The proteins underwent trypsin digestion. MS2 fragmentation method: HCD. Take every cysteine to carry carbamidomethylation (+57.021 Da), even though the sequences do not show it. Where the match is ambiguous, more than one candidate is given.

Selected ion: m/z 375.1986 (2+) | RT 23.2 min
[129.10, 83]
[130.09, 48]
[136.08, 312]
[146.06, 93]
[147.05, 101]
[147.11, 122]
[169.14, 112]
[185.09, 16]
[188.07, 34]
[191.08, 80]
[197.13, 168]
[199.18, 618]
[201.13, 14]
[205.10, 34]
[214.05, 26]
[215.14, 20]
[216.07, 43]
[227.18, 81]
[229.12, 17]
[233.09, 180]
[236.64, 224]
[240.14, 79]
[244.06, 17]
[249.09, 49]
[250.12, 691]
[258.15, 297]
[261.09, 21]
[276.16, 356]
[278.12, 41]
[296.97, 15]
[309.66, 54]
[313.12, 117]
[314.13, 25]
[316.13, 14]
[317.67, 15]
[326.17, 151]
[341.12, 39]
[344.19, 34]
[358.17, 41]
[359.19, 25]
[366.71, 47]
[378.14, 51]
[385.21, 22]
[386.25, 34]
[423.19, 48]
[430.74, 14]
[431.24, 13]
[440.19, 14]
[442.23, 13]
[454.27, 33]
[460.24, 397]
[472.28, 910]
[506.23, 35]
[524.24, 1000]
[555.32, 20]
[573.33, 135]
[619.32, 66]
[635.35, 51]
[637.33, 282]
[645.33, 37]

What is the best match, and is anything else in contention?
NYPVEK
Posterior probability: 85%
Could also be: something else [15%]

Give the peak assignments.
y1	147.11
y2	276.16
y4	472.28
y4(2+)	236.64
y5	635.35
b2	278.12
y1-18	129.10
y1-17	130.09
y2-18	258.15
y4-18	454.27
y5-17(2+)	309.66
b2-17	261.09
a2	250.12
internal PV-28	169.14
internal PV	197.13
internal VE-28	201.13
internal VE	229.12
internal PVE	326.17
imm(Y)	136.08

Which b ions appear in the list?
b2.

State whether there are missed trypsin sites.
No site was missed.